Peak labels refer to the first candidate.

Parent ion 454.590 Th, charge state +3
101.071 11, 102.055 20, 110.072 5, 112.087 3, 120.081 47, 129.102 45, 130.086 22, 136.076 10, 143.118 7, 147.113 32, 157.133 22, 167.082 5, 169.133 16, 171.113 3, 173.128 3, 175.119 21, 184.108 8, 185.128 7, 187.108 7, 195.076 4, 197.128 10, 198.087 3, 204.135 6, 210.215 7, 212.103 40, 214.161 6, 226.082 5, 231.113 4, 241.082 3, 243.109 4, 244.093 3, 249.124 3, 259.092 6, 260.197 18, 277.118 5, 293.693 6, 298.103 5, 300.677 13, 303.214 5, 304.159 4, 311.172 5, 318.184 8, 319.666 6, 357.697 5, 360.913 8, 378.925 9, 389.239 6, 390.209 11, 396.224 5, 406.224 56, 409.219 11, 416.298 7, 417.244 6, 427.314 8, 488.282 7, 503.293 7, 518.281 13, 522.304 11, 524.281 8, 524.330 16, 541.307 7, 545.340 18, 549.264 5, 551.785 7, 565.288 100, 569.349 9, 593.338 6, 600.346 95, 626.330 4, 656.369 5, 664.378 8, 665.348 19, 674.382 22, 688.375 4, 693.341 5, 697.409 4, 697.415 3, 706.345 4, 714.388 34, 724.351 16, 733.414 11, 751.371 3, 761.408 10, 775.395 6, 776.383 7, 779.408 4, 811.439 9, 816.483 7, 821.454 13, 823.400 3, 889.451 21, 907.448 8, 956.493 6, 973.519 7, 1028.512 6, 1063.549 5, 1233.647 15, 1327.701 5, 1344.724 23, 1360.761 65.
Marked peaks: 147.113 = y1 +K, 260.197 = y2 +L, 389.239 = y3 +E, 518.281 = y4 +E, 665.348 = y5 +F, 907.448 = y7 +NQ, 569.349 = b5, 697.409 = b6 +Q, 973.519 = b8 +FE, 551.785 = b9++ +E, 129.102 = y1-H2O, 130.086 = y1-NH3, 775.395 = y6-H2O, 776.383 = y6-NH3, 956.493 = b8-NH3, 101.071 = imm. Q, 102.055 = imm. E, 112.087 = imm. R-NH3, 120.081 = imm. F
Leading candidate: RKGLNQFEELK (confidence 0.99)
PTMs: none | Formula: C60H100N18O18 | Monoisotopic mass: 1360.7463 Da | Cleavages seen: 7 of 10 | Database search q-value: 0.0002 | From protein: DUF350 domain-containing protein (NCAV_1138, A0A2K5ARN4) | Organism: Candidatus Nitrosocaldus | Order not shown by the fragments: R1-L4

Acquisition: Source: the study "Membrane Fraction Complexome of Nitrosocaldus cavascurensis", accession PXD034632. The origin of the sample is Candidatus Nitrosocaldus cavascurensis. Sample details: material: cell membrane fraction; medium: freshwater medium with 1 mM ammonium chloride and 1 mM pyruvate; setting: bioreactor batch culture at 68 °C, pH 7.0; extract: n-dodecyl-beta-D-maltoside solubilized membrane proteins, blue-native PAGE gel bands. Digestion of the proteins employed trypsin. Tandem mass spectra were obtained on Q Exactive HF. Multiply charged fragments may be listed at their singly charged m/z, since the data were charge-deconvoluted.